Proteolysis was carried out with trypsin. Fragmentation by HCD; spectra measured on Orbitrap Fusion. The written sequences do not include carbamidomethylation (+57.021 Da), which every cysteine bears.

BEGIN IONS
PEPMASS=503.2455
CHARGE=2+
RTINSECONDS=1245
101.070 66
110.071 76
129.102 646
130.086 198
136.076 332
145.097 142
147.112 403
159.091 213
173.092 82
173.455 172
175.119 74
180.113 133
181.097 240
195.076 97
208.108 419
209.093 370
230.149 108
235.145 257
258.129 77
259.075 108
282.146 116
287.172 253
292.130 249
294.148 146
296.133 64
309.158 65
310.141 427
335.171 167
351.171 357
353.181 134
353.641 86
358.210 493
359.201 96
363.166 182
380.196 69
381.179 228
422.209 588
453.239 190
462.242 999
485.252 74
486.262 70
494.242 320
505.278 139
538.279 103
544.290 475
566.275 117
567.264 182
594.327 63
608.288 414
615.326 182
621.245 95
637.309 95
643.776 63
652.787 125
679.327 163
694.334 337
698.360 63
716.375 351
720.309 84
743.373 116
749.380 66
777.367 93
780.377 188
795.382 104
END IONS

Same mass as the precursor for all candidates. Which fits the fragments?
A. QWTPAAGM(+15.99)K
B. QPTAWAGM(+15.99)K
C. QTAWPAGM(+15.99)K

B fits best.

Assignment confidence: high
Identified fragments: 129.10 y1-H2O | 422.21 y4 | 358.21 y4-CH4SO | 544.29 y5-CH4SO | 310.14 b3-NH3 | 208.11 b2-H2O | 608.29 y5 | 147.11 y1 | 209.09 b2-NH3 | 351.17 y3 | 716.38 y7-CH4SO | 694.33 b7-H2O | 494.24 precursor-H2O²⁺ | 287.17 y3-CH4SO | 381.18 b4-NH3 | 159.09 imm(W) | 130.09 y1-NH3 | 780.38 y7 | 615.33 y6-CH4SO | 567.26 b5-NH3 | 679.33 y6 | 294.15 y2 | 145.10 int(TA-CO) | 566.28 b5-H2O | 230.15 y2-CH4SO | 795.38 b8-CH4SO | 637.31 b6-H2O | 173.09 int(TA) | 380.20 b4-H2O | 101.07 a1 | 309.16 b3-H2O | 296.13 y5-NH3²⁺